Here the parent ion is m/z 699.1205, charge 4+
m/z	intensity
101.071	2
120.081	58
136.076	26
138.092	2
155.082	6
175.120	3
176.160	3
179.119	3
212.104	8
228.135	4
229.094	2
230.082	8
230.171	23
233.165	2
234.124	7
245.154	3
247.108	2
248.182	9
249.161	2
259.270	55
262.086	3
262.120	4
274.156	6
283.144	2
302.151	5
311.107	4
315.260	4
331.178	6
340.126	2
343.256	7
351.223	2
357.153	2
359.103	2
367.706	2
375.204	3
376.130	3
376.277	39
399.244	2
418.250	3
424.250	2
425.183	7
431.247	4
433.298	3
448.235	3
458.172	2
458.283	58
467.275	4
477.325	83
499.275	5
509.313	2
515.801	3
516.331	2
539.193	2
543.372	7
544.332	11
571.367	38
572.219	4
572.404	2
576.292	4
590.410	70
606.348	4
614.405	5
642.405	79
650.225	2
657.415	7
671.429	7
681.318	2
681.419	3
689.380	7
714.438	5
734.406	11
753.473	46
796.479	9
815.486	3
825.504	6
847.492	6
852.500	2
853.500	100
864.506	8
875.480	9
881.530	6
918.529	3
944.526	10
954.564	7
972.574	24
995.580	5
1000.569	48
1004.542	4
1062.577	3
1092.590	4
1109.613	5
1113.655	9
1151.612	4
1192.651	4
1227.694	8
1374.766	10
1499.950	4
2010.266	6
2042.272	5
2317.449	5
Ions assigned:
101.071  Q immonium
120.081  F immonium
136.076  Y immonium
155.082  int GP
212.104  int GPG
228.135  int IN
229.094  int NN
230.171  tag ion
234.124  int NF-CO
262.086  int M[Oxidation]N
262.120  int NF
283.144  int AGPG
302.151  int PGF
311.107  int YM[Oxidation]
315.260  a1
343.256  b1
357.153  int NNQ
375.204  int FIN
376.130  int M[Oxidation]NN
376.277  y1
425.183  int NFY
458.283  b2
477.325  y2
539.193  int YM[Oxidation]NN
543.372  a3
571.367  b3
572.219  int NFYM[Oxidation]
572.404  y3-H2O
590.410  y3
614.405  a4
642.405  b4
681.419  b5-H2O
753.473  y4
796.479  b6
825.504  a7
853.500  b7
864.506  y5-NH3
881.530  y5
972.574  a8
995.580  y6
1000.569  b8
1092.590  y7-NH3
1109.613  y7
1113.655  b9
1192.651  y8-CH4SO
1227.694  b10
1374.766  b11
Best match: [TMT6plex]-LDIAGPGFINFYM[Oxidation]NNQYLTK[TMT6plex]
Estimated probability: 99%
Calculated monoisotopic mass: 2792.4613 Da | Intensity explained: 76% | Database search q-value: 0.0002 | Source protein: Arginine--tRNA ligase (argS, P46906) | Location: 83-102 | Neutral mass: 2792.453 Da

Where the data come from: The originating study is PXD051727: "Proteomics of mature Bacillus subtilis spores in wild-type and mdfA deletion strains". The sample was obtained from Bacillus subtilis PY79. Enzymatic digestion was performed using trypsin. The mass spectrometer was Orbitrap Fusion.